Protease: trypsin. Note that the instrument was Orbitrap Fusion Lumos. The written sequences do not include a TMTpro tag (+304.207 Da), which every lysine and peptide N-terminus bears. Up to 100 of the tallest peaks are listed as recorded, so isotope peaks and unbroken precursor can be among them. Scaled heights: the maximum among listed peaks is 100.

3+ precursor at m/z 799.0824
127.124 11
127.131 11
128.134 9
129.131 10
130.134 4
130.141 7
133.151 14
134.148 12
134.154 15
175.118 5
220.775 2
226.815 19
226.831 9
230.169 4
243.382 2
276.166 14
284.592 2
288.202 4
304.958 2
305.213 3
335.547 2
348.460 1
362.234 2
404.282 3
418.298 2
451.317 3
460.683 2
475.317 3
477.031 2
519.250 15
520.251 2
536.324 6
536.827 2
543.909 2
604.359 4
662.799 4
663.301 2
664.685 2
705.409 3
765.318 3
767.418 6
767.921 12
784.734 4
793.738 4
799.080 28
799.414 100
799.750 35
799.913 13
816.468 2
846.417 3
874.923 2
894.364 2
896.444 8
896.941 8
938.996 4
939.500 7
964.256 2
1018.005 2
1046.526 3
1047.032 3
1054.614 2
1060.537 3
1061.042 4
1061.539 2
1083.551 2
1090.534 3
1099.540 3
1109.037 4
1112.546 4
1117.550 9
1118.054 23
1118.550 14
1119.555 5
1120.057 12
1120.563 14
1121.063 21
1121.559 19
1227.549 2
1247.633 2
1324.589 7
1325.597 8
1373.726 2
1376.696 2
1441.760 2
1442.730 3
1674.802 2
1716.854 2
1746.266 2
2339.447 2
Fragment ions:
175.118 → y1
276.166 → y2
519.250 → y4
765.318 → y6
894.364 → y7
1227.549 → y10
1324.589 → y11
662.799 → y11++
896.444 → y15++
362.234 → b1
475.317 → b2
604.359 → b3
705.409 → b4
536.324 → b7++
938.996 → b14++
1060.537 → b16++
1054.614 → b7-NH3
799.080 → prec+++
305.213 → cleaved tag
127.124 → tag reporter
127.131 → tag reporter
128.134 → tag reporter
129.131 → tag reporter
130.134 → tag reporter
130.141 → tag reporter
133.151 → tag reporter
134.148 → tag reporter
134.154 → tag reporter
520.251 → y4 isotope
536.827 → b7++ isotope
663.301 → y11++ isotope
896.941 → y15++ isotope
939.500 → b14++ isotope
1061.042 → b16++ isotope
1061.539 → b16++ 2nd isotope
1325.597 → y11 isotope
Ranking:
- GLETPLRPPVHEMDNETR (prob. 99%)
Modified residues: only the fixed ones; Calculated monoisotopic mass: 2394.2286 Da; Explained intensity: 38%; Bond coverage: 11 of 17; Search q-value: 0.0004; Order not shown by the fragments: P5-R7, P9-H11, M13-D14, N15-E16